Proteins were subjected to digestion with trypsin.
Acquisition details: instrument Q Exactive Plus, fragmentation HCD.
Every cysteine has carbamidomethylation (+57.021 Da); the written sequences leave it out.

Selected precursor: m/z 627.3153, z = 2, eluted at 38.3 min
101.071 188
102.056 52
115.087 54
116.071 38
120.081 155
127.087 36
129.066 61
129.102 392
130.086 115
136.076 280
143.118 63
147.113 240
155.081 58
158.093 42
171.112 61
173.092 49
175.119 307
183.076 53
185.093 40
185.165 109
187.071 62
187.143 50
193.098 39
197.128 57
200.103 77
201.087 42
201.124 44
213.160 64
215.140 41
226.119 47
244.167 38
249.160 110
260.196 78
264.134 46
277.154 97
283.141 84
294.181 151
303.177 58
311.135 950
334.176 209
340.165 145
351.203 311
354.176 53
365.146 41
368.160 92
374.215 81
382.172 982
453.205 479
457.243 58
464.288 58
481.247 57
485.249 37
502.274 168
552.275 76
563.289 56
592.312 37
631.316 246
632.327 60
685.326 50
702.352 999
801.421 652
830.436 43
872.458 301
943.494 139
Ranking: {"(-17.03)-QAQAAVAEQAQR": "confident"}
Modifications: cyclisation to pyroglutamate on the N-terminus; Calculated mass: 1252.6160 Da; Explained intensity: 65%; Cleavages seen: 10 of 11; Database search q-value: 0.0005; Observed mass: 1252.616 Da; Residues the ladder does not order: Q1-A2
Matched peaks:
101.071 188 imm. Q
102.056 52 imm. E
115.087 54 ?
116.071 38 ?
120.081 155 ?
127.087 36 ?
129.066 61 ?
129.102 392 ?
130.086 115 ?
136.076 280 ?
143.118 63 int AV-CO
147.113 240 ?
155.081 58 a(2)
158.093 42 y(1)-NH3
171.112 61 int AV
173.092 49 int AE-CO
175.119 307 y(1)
183.076 53 b(2)
185.093 40 ?
185.165 109 ?
187.071 62 ?
187.143 50 ?
193.098 39 ?
197.128 57 ?
200.103 77 int AQ
201.087 42 int AE
201.124 44 ?
213.160 64 ?
215.140 41 ?
226.119 47 ?
244.167 38 ?
249.160 110 ?
260.196 78 ?
264.134 46 ?
277.154 97 ?
283.141 84 a(3)
294.181 151 ?
303.177 58 y(2)
311.135 950 b(3)
334.176 209 ?
340.165 145 ?
351.203 311 ?
354.176 53 a(4)
365.146 41 b(4)-NH3
368.160 92 ?
374.215 81 y(3)
382.172 982 b(4)
453.205 479 b(5)
457.243 58 ?
464.288 58 ?
481.247 57 ?
485.249 37 y(4)-NH3
502.274 168 y(4)
552.275 76 b(6)
563.289 56 y(11)-NH3++
592.312 37 ?
631.316 246 y(5)
632.327 60 ?
685.326 50 y(6)-NH3
702.352 999 y(6)
801.421 652 y(7)
830.436 43 ?
872.458 301 y(8)
943.494 139 y(9)